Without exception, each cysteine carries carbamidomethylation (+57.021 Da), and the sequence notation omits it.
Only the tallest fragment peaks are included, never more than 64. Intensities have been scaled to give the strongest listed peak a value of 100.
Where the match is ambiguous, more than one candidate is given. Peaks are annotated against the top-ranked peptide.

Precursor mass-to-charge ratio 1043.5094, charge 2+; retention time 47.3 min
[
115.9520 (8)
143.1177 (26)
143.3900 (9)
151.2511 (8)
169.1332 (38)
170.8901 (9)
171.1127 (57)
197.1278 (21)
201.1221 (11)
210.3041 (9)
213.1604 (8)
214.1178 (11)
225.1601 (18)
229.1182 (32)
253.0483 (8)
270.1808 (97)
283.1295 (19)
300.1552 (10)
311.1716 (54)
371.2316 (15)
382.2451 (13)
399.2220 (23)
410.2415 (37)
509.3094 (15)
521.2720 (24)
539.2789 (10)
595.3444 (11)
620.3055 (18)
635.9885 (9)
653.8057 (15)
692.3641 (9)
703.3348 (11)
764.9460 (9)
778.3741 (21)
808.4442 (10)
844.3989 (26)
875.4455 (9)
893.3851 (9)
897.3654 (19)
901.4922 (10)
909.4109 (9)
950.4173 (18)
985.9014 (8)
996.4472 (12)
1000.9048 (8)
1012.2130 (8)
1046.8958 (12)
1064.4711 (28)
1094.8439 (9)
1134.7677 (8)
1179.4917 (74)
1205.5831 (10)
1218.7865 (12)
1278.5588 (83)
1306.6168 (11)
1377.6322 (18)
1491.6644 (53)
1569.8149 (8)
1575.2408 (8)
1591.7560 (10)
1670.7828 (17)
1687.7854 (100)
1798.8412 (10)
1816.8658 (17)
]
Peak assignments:
y2: 283.1295
y5: 620.3055
y7: 778.3741
y8: 893.3851
y9: 950.4173
y10: 1064.4711
y11: 1179.4917
y12: 1278.5588
y13: 1377.6322
y14: 1491.6644
y16: 1687.7854
y16++: 844.3989
y17: 1816.8658
b2: 171.1127
b3: 270.1808
b4: 399.2220
b6: 595.3444
b8: 808.4442
y6-H2O: 703.3348
y16-NH3: 1670.7828
y17-H2O: 1798.8412
b7-NH3: 692.3641
a2: 143.1177
a4: 371.2316
PV-CO internal: 169.1332
PV internal: 197.1278
TV internal: 201.1221
LV internal: 213.1604
VN internal: 214.1178
VE internal: 229.1182
PVN internal: 311.1716
PVNV internal: 410.2415
PVNVV internal: 509.3094
Peptide: GLVEPVNVVDNGDGTHTVTY, very high
Modified residues: none; Molecular formula: C90H140N24O33; Theoretical neutral mass: 2085.0015 Da; Precursor error: +1.3 ppm; Matched intensity: 75%; Cleavages seen: 13 of 19; Protein match: Filamin-B (FLNB, O75369); Location: 1464-1483; Precursor neutral mass: 2085.004 Da; Residues the ladder does not order: G1-L2, P5-V6, G14-T15, H16-V18, T19-Y20

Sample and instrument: Material from Homo sapiens was analysed. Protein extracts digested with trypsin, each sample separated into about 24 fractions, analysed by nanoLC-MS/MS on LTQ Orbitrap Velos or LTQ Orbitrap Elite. Precursor fragmentation: HCD.